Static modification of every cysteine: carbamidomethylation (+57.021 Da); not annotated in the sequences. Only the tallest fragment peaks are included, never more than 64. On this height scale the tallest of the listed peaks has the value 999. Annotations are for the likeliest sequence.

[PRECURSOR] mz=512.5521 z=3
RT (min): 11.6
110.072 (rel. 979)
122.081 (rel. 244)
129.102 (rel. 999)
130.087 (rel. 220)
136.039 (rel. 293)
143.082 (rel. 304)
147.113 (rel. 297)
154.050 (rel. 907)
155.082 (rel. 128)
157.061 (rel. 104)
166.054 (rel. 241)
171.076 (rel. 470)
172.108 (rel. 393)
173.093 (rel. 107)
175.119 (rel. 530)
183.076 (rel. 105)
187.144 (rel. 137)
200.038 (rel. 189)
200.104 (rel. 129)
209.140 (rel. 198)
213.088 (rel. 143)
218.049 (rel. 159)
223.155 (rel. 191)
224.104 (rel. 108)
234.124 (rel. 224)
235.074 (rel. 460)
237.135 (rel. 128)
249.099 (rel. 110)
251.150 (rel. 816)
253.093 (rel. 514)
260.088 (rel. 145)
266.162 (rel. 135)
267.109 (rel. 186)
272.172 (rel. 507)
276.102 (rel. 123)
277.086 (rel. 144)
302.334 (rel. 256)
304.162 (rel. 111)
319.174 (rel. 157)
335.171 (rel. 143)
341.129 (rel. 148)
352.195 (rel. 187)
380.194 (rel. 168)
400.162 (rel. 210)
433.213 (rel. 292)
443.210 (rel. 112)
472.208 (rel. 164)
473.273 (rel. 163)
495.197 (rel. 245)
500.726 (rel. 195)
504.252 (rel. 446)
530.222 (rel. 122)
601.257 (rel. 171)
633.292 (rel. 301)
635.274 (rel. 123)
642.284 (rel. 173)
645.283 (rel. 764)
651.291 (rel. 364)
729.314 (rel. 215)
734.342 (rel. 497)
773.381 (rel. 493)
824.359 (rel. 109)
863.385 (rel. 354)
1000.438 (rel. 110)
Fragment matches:
- y1 +R, 175.119
- y3 +GS, 319.174
- y4 +N, 433.213
- y5 +A, 504.252
- y6 +E, 633.292
- y7 +T, 734.342
- y8 +E, 863.385
- y9 +H, 1000.438
- y9++, 500.726
- y12++ +ATE, 651.291
- b2 +SM[+15.9949], 235.074
- y12-H2O++, 642.284
- b2-CH4SO, 171.076
- imm. H, 110.072
Sequence: SM[+15.9949]ATEHETEANGSR
How sure: near certain
PTMs: oxidation on M2
Formula: C58H94N20O27S
Explained intensity: 30%
Backbone bonds with an ion: 9 of 13
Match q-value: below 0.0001
Residues the ladder does not order: S1-M2, A3-E5, G12-S13

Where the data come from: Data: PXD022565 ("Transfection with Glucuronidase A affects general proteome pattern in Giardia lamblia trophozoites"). The sample comes from Giardia duodenalis assemblage B. Sample details: strain: WBC6; material: trophozoites; genotype: wild type (untransfected); medium: modified TYI-S-33. Digested with trypsin. Fragmentation: HCD; instrument: Q Exactive HF.